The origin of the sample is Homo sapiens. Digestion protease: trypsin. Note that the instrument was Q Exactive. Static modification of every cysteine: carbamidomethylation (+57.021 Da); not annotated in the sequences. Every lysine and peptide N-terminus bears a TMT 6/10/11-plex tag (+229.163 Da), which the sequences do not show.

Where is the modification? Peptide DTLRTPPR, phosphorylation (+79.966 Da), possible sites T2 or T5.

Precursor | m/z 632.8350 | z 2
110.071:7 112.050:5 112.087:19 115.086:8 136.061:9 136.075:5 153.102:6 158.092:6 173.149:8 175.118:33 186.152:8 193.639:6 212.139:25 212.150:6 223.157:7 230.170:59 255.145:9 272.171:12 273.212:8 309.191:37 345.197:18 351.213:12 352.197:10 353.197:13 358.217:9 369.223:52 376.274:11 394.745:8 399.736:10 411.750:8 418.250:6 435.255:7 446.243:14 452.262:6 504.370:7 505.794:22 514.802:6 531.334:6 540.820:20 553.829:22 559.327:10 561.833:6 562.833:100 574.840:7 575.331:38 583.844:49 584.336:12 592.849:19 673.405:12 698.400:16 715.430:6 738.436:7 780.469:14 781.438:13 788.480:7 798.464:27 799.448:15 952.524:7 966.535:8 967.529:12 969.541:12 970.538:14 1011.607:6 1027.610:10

The site is T5, and the peptide is written DTLRT[Phospho]PPR. A modification at T5 accounts for b4^2 at 358.217, b2 at 446.243 and b3 at 559.327, whereas one at T2 does not.

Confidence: high, 99%
Marked peaks: [(112.087, "immonium R-17"), (158.092, "y1-17"), (175.118, "y1"), (230.170, "cleaved tag"), (255.145, "y2-17"), (272.171, "y2"), (345.197, "b1"), (351.213, "y3-18"), (352.197, "y3-17"), (358.217, "b4^2"), (369.223, "y3"), (399.736, "b5-98^2"), (411.750, "y7-98^2"), (418.250, "a2"), (446.243, "b2"), (452.262, "y4-98"), (531.334, "a3"), (559.327, "b3"), (583.844, "precursor-98^2"), (698.400, "b4-17"), (715.430, "b4"), (798.464, "b5-98")]